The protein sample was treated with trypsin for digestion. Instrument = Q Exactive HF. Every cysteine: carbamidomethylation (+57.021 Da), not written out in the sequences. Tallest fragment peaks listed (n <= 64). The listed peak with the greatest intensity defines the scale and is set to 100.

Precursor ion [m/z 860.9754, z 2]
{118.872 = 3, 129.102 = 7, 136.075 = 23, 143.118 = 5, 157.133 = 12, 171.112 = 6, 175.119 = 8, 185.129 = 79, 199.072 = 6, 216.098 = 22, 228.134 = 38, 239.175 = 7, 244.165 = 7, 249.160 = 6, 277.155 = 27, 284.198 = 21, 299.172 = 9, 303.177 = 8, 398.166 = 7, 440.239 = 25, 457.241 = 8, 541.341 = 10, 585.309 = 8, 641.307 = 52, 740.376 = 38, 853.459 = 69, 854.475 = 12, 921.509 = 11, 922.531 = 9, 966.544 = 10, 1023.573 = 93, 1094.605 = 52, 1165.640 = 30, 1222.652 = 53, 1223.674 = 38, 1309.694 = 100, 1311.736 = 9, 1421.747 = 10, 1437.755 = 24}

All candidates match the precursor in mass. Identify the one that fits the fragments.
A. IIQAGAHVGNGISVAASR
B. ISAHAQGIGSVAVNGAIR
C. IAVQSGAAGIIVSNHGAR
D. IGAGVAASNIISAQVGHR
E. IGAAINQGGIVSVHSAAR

C fits best.

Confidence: confident
Assigned peaks:
y14: 1309.694
y10: 1023.573
b2: 185.129
y8: 853.459
y13: 1222.652
y11: 1094.605
y6: 641.307
internal VQ: 228.134
y7: 740.376
y12: 1165.640
y4: 440.239
y15: 1437.755
internal QS: 216.098
b3: 284.198
a2: 157.133
y9: 966.544
internal AVQ: 299.172
y1: 175.119
y3: 303.177
internal AV: 171.112
internal AV-CO: 143.118